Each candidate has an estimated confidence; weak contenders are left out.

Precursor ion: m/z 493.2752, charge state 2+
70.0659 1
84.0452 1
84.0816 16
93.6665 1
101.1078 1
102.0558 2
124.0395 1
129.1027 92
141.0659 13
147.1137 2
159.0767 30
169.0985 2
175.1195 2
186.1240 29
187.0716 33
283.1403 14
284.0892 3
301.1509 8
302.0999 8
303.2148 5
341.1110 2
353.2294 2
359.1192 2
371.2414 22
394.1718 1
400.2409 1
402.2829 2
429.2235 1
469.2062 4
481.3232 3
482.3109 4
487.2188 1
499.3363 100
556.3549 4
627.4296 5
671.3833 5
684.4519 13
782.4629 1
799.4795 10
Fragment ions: 70.0659 is imm. P; 84.0452 is imm. E-H2O; 84.0816 is imm. K-NH3; 101.1078 is imm. K; 102.0558 is imm. E; 129.1027 is y1-H2O; 147.1137 is y1; 159.0767 is a2; 186.1240 is int GK; 187.0716 is b2; 284.0892 is b3-H2O; 301.1509 is int DGK; 302.0999 is b3; 303.2148 is y2; 341.1110 is b4-H2O; 353.2294 is int PVR; 359.1192 is b4; 400.2409 is y7^2+; 402.2829 is y3; 469.2062 is b5-H2O; 481.3232 is y4-H2O; 482.3109 is y4-NH3; 487.2188 is b5; 499.3363 is y4; 627.4296 is y5; 684.4519 is y6; 782.4629 is y7-NH3; 799.4795 is y7
Best hit: GEDGKPVRK 99%
Molecular formula: C41H72N14O14; Calculated mass: 984.5352 Da; Error: +0.6 ppm; Intensity explained: 85%; Bonds covered: 7 of 8; From protein: Inverted formin-2 (INF2, Q27J81); Residues: 954-962; Organism: Homo sapiens; Residues whose order the peaks leave open: G1-E2

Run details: The origin of the sample is Homo sapiens. Sample details: material: cell line; strain: CAOV3. Digestion of the proteins employed trypsin. Fragmentation | HCD.